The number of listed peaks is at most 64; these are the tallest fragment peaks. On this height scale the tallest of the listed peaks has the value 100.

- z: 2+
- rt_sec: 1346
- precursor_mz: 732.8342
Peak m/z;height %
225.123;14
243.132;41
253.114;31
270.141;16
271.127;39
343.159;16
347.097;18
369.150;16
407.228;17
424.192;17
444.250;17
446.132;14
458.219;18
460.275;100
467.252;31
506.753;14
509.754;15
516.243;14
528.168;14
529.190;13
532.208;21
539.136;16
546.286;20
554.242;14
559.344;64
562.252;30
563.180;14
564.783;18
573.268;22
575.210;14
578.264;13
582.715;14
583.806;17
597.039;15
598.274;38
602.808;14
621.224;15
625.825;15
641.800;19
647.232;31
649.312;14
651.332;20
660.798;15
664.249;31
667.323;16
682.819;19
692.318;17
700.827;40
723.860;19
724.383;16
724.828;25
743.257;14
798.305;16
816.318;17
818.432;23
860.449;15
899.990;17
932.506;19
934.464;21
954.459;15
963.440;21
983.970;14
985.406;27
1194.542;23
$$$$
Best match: (ac)-DLNM(ox)DC(cam)VVAEIK [low]
Precursor neutral mass: 1463.654 Da
What each peak is: {"460.275": "y4", "559.344": "y5", "818.432": "y7", "1194.542": "y10", "271.127": "b2", "532.208": "b4", "647.232": "b5", "253.114": "b2-H2O", "243.132": "a2"}

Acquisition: Derived from Homo sapiens. Recorded for this sample: strain: HIEC-6; treatment: control IgG pull-down; extract: immunoprecipitation. Digestion protease: trypsin. The mass spectrometer was Bruker Daltonics timsTOF series.